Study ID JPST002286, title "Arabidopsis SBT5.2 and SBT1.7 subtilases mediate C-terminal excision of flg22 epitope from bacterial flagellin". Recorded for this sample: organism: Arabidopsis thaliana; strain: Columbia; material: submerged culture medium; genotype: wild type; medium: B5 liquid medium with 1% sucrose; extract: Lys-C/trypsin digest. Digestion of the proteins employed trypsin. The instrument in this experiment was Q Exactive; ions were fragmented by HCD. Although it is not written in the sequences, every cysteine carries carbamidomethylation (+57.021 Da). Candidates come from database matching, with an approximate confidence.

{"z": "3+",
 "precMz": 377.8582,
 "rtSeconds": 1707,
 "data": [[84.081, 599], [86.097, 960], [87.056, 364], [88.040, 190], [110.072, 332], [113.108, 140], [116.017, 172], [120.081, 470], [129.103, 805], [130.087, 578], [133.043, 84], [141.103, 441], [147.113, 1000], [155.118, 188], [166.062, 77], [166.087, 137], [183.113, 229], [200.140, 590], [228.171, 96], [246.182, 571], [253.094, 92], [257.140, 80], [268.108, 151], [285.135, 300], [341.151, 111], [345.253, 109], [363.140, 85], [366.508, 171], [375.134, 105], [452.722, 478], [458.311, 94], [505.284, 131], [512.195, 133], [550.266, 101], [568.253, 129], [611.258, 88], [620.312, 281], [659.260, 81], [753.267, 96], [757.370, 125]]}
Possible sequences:
  NLFHDCVVK, secure
Mass error: -1.3 ppm
Intensity explained: 77%
Bond coverage: 7 of 8
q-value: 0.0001
Neutral mass: 1130.553 Da
Fragment assignments: [(84.081, "imm. K-NH3"), (86.097, "imm. L/I"), (87.056, "a1"), (88.040, "imm. D"), (110.072, "imm. H"), (120.081, "imm. F"), (129.103, "y1-H2O"), (130.087, "y1-NH3"), (133.043, "imm. C(cam)"), (147.113, "y1"), (200.140, "a2"), (228.171, "y2-H2O"), (246.182, "y2"), (253.094, "internal-HD"), (257.140, "internal-FH-CO"), (285.135, "internal-FH"), (345.253, "y3"), (375.134, "internal-DCV"), (452.722, "y7++"), (505.284, "y4"), (512.195, "internal-HDCV"), (620.312, "y5"), (757.370, "y6")]